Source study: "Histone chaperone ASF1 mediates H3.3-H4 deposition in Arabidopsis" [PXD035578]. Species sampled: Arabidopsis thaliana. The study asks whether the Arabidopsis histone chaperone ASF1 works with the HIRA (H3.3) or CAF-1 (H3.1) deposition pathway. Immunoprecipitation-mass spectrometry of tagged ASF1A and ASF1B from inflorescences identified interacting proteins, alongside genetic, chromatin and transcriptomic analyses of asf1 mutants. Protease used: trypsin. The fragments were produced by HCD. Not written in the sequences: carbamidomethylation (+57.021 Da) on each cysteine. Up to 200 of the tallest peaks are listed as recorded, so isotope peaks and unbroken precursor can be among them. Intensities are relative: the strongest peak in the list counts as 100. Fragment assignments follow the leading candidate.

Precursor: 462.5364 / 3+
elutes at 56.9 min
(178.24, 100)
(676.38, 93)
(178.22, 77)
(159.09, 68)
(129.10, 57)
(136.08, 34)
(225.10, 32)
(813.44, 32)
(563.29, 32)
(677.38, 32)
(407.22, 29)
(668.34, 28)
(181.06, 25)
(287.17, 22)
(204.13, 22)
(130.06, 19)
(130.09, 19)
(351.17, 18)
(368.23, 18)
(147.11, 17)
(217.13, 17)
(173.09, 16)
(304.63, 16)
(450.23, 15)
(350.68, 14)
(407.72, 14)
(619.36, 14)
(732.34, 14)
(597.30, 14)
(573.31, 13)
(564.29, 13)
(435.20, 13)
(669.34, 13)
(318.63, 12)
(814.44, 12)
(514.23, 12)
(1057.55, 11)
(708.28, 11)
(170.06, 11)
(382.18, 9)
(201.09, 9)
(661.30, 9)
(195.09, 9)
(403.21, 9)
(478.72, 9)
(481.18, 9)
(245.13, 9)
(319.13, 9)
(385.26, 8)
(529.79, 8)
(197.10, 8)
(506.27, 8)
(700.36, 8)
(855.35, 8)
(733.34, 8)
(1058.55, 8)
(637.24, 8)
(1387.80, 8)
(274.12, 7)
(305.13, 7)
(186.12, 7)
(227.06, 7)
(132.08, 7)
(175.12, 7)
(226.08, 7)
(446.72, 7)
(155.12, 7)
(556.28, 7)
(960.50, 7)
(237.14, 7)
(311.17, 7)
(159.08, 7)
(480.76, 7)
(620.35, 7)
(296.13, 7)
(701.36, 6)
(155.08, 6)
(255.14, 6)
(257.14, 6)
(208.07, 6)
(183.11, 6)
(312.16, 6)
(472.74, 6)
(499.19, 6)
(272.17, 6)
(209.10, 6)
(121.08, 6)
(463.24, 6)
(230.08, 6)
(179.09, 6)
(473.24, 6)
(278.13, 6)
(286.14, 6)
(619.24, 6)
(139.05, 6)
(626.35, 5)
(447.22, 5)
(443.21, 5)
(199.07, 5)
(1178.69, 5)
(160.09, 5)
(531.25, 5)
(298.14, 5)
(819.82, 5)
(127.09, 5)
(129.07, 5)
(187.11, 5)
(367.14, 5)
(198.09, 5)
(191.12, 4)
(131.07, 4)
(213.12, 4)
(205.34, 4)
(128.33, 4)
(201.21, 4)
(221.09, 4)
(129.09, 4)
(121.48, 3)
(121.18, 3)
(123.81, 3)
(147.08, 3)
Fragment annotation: 147.11 -> y1, 204.13 -> y2, 351.17 -> y3, 514.23 -> y4, 661.30 -> y5, 732.34 -> y6, 435.20 -> y7 2+, 478.72 -> y8 2+, 129.10 -> y1-H2O, 130.09 -> y1-NH3, 186.12 -> y2-H2O, 187.11 -> y2-NH3, 287.17 -> y3-CH4SO, 450.23 -> y4-CH4SO, 597.30 -> y5-CH4SO, 668.34 -> y6-CH4SO, 446.72 -> y8-CH4SO 2+, 226.08 -> b2-H2O, 227.06 -> b2-NH3, 499.19 -> b4-H2O, 637.24 -> b5-NH3, 318.63 -> b5-H2O 2+, 708.28 -> b6-NH3, 855.35 -> b7-NH3, 278.13 -> internal SHA-H2O, 296.13 -> internal SHA, 443.21 -> internal SHAF, 136.08 -> Imm-Y, 159.09 -> Imm-W, 160.09 -> Imm-W isotope, 319.13 -> b5-H2O 2+ isotope, 447.22 -> y8-CH4SO 2+ isotope, 669.34 -> y6-CH4SO isotope, 733.34 -> y6 isotope
Suggested sequence: QDWSHAFYM(ox)GK (0.99)
Modified residues: oxidation on M9
Calculated mass: 1384.5870 Da
Precursor error: +0.3 ppm
Bond coverage: 8 of 10
Measured neutral mass: 1384.587 Da
Stretches of unproven order: Q1-W3